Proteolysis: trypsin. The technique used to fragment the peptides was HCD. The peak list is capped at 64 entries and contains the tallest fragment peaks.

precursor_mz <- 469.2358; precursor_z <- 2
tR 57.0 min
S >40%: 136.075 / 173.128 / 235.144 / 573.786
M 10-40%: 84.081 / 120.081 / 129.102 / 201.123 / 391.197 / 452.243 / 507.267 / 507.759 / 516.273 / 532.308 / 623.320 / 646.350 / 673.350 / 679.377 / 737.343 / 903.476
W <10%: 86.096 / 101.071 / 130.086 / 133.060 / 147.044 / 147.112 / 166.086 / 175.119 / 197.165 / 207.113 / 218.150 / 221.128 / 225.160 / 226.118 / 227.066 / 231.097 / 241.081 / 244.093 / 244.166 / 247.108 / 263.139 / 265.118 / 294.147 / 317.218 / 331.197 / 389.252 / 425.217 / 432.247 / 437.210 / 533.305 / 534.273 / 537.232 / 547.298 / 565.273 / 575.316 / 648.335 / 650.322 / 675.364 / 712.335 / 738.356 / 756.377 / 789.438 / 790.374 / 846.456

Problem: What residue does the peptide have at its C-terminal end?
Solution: K, lysine.

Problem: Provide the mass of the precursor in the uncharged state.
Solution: 936.457 Da. Working: subtract the proton mass 1.00728 from the m/z, then multiply by 2.

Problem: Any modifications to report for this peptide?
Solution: Yes, it bears oxidation on M7.

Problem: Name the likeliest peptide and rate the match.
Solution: SISLDQM[+15.9949]K
Chance of being right: 99%

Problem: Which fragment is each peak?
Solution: 84.081 is immonium K-NH3, 86.096 is immonium L/I, 101.071 is immonium Q, 129.102 is y1-H2O, 130.086 is y1-NH3, 147.112 is y1, 173.128 is a2, 201.123 is b2, 294.147 is y2, 537.232 is y4, 650.322 is y5, 673.350 is y6-CH4SO, 737.343 is y6

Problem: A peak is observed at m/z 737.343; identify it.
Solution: m/z 737.343 is labelled y6, which refers to the last 6 residues (SLDQMK), charge 1+.

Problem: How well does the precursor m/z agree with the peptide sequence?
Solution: Since the calculated m/z is 469.2366, the error works out to -1.7 ppm.

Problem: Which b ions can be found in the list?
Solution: b2.

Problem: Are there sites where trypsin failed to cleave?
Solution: No site was missed.